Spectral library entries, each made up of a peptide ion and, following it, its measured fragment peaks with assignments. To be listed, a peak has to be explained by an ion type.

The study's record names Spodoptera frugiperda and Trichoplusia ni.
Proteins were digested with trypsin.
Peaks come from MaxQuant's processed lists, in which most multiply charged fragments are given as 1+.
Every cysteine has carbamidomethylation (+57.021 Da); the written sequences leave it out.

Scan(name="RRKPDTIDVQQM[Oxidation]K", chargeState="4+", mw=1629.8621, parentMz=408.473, x=[129.10,130.09,147.11,230.15,294.15,328.19,341.18,404.20,405.18,434.26,483.26,533.24,653.38,736.42,754.43,982.54,1081.61], y=[1440,436,887,299,515,395,768,489,415,562,638,1012,2280,566,771,10000,782], ion=["y1-H2O","y1-NH3","y1","y2-CH4SO","y2","b8+++","int KPD","y3-H2O","y3-NH3","b7++","b8-NH3++","y4-NH3","b5","b6-H2O","b6","b8","b9"])
Probability: 99%

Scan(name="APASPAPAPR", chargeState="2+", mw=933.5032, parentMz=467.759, x=[112.09,141.10,157.10,158.09,159.08,167.08,169.10,175.12,185.09,212.14,222.12,238.12,240.13,255.15,256.13,272.17,299.17,309.16,327.17,337.19,440.26,511.30,591.33,608.35,677.37,695.38,748.41,766.42,845.46,863.47], y=[251,6089,287,238,450,224,7573,1320,456,612,1128,1521,1505,1810,2915,862,594,767,994,493,4077,1065,322,10000,618,4214,532,4617,815,800], ion=["imm(R-NH3)","a2","int SP-CO","y1-NH3","int AS","int SP-H2O","b2","y1","int SP","a3","b3-H2O","int PAS-H2O","b3","y2-NH3","int PAS","y2","a4","b4-H2O","b4","int PAPA","y4","y5","y6-NH3","y6","y7-H2O","y7","y8-H2O","y8","y9-H2O","y9"])
Probability: 99%